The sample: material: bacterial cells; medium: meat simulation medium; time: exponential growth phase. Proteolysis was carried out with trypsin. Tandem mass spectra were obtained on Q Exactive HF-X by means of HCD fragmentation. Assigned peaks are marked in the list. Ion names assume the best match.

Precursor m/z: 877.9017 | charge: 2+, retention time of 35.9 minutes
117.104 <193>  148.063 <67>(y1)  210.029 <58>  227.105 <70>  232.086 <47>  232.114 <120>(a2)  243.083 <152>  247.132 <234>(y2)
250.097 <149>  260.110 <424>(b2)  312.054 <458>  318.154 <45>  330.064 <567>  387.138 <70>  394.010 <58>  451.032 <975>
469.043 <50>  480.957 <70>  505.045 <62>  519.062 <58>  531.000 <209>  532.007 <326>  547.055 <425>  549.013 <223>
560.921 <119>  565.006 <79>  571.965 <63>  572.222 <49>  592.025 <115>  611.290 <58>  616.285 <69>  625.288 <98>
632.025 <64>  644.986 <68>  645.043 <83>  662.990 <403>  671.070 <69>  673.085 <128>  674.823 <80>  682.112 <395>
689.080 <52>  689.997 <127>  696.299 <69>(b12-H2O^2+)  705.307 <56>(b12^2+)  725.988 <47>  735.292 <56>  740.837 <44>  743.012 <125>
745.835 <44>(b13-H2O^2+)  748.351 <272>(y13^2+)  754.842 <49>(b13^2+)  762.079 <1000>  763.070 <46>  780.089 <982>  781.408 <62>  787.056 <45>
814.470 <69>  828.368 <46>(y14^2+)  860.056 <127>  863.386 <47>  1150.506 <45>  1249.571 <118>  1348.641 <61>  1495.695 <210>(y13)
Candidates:
* VC(+57.02)PEC(+57.02)GQYKGETVVE, 0.75
Measured neutral mass: 1753.789 Da